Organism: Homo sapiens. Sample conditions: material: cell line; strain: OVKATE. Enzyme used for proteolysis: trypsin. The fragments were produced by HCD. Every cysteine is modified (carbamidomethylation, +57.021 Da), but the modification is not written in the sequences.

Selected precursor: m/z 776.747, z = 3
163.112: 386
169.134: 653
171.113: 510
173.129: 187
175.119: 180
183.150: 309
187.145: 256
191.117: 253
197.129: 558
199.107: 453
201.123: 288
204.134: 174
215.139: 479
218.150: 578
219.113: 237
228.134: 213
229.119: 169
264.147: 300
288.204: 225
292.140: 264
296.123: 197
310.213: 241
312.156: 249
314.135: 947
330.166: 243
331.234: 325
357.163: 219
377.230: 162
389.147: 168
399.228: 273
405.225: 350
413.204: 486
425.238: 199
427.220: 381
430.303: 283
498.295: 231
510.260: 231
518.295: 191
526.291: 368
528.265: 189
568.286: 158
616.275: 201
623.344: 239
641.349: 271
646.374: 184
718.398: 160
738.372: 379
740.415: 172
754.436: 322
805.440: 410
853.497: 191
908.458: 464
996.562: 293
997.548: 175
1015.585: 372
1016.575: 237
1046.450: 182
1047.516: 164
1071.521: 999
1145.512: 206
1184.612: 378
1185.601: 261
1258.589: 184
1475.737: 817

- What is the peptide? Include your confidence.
  VPTDLTLLPGHLYMMSEVLAK [99%]

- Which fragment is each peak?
  169.134 (a2); 197.129 (b2); 201.123 (y2-NH3); 218.150 (y2); 292.140 (int(PGH)); 296.123 (int(PTD-H2O)); 312.156 (int(TDL-H2O)); 314.135 (int(PTD)); 330.166 (int(TDL)); 331.234 (y3); 405.225 (int(LPGH)); 413.204 (b4); 427.220 (int(PTDL)); 430.303 (y4); 498.295 (a5); 526.291 (b5); 528.265 (int(PTDLT)); 568.286 (int(PGHLY)); 641.349 (int(PTDLTL)); 646.374 (y6); 738.372 (y13^2+); 740.415 (b7); 853.497 (b8); 908.458 (y8); 1071.521 (y9); 1184.612 (y10); 1475.737 (y13)

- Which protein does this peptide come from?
  Signal-transducing adaptor protein 2 (STAP2, Q9UGK3), residues 121 to 141.

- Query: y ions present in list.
  y2, y3, y4, y6, y8, y9, y10 and y13.

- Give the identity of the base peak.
  For m/z 1071.521, the assignment is y9: the last 9 residues (YMMSEVLAK), charge 1+.